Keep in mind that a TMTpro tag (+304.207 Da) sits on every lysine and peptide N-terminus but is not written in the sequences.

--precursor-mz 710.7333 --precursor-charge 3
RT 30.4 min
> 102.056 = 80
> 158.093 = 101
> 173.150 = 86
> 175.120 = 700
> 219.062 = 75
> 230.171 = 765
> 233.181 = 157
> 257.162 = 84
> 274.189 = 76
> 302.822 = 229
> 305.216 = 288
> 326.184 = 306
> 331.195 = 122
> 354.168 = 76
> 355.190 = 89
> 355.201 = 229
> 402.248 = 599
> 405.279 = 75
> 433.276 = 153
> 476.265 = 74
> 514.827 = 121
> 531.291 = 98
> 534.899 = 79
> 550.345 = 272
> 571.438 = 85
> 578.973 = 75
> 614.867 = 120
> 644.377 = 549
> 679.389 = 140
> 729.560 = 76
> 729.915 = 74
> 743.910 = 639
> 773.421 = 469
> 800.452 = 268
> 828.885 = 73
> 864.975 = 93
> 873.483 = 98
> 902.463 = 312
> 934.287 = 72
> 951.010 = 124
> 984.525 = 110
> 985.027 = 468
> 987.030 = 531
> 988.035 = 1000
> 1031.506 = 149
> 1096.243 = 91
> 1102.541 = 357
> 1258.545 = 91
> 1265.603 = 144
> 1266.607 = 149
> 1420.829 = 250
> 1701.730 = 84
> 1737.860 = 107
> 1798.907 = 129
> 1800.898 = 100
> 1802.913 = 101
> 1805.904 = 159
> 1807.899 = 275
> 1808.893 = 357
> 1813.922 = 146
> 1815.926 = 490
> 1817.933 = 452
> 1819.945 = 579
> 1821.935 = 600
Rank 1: QKYAEEELEQVR
Confidence: confident
Elemental formula: C81[13C]14H154N20[15N]4O30 | Mass error: +7.8 ppm | Source protein: Stromal interaction molecule 1 (Stim1, P70302) | Neutral mass: 2129.178 Da | Order not shown by the fragments: none
Identified fragments: 175.12 [y1] | 743.91 [b7++] | 402.25 [y3] | 644.38 [y5] | 773.42 [y6] | 1102.54 [y9] | 902.46 [y7] | 305.22 [intact tag] | 550.35 [b4++] | 800.45 [b8++] | 433.28 [b1] | 1266.61 [y10 M+1] | 1031.51 [y8] | 1265.60 [y10] | 679.39 [b6++] | 514.83 [b3++] | 614.87 [b5++] | 158.09 [y1-NH3] | 531.29 [y4] | 864.98 [b9++] | 257.16 [y2-NH3] | 102.06 [immonium E] | 274.19 [y2] | 405.28 [a1]

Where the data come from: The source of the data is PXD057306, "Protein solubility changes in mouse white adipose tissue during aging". In terms of species, the sample is from Mus musculus. Recorded for this sample: run type: fraction series; material: white adipose tissue; fraction: basic pH reverse phase fraction 19. The proteins underwent trypsin digestion. Setup: Q Exactive HF, HCD.